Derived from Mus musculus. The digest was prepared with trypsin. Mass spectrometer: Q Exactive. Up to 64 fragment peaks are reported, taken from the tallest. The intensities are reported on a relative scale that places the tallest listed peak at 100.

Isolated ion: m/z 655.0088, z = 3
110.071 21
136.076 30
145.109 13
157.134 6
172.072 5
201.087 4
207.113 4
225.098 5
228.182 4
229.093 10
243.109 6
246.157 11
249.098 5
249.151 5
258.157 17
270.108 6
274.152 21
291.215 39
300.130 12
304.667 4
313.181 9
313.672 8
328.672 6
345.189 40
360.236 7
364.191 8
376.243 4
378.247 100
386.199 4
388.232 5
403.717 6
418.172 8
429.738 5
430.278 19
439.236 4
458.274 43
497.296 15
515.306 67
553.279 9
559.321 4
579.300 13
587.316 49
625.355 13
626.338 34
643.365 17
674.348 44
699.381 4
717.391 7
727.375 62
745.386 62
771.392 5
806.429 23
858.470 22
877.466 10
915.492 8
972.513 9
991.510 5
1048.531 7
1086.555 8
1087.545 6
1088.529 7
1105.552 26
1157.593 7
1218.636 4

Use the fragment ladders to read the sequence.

The precursor has m/z 655.0088 and charge 3+, which gives a neutral mass of 1962.005 Da.

y series, read from the C-terminus, starting from water plus a proton (19.018):
y1 291.215: +272.197 = K(+144.10)
y2 378.247: +87.032 = S
y3 515.306: +137.059 = H
y4 643.365: +128.059 = Q
y5 806.429: +163.064 = Y
y6 877.466: +71.037 = A
y7 991.510: +114.044 = N
y8 1048.531: +57.021 = G
y9 1105.552: +57.021 = G
y10 1218.636: +113.084 = L/I
From: last y ion; to: whole peptide (MH+); difference: 744.38 = an unresolved gap

b-ion ladder, read starting at the N-terminus, from a single proton (1.007):
b1 274.152: +273.145 = E with the terminal +144.10
b2 345.189: +71.037 = A
b3 458.274: +113.085 = L/I
b4 587.316: +129.042 = E
b5 674.348: +87.032 = S
b6 745.386: +71.038 = A
b7 858.470: +113.084 = L/I
b8 915.492: +57.022 = G
b9 972.513: +57.021 = G
b10 1086.555: +114.042 = N
b11 1157.593: +71.038 = A

Answer: the peptide is [iTRAQ4plex]-EAIESAIGGNAYQHSK[iTRAQ4plex], with calculated mass 1962.005 Da. The steps do not tell L from I, so the letters chosen there are not shown by the ladders.

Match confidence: almost certain, 99%
Peak annotations: imm H = 110.071, imm Y = 136.076, intact tag = 145.109, int(GN) = 172.072, int(HS) = 225.098, int(GGN) = 229.093, int(GNA) = 243.109, a1 = 246.157, y3-H2O^2+ = 249.151, y3^2+ = 258.157, b1 = 274.152, y1 = 291.215, int(GGNA) = 300.130, y4-H2O^2+ = 313.181, y4-NH3^2+ = 313.672, b2 = 345.189, y2-H2O = 360.236, y2 = 378.247, y5^2+ = 403.717, a3 = 430.278, y6^2+ = 439.236, b3 = 458.274, y3-H2O = 497.296, y3 = 515.306, y9^2+ = 553.279, a4 = 559.321, b4 = 587.316, y4-H2O = 625.355, y4-NH3 = 626.338, y4 = 643.365, b5 = 674.348, a6 = 717.391, b6-H2O = 727.375, b6 = 745.386, y5 = 806.429, b7 = 858.470, y6 = 877.466, b8 = 915.492, b9 = 972.513, y7 = 991.510, y8 = 1048.531, b10 = 1086.555, y9-H2O = 1087.545, y9-NH3 = 1088.529, y9 = 1105.552, b11 = 1157.593, y10 = 1218.636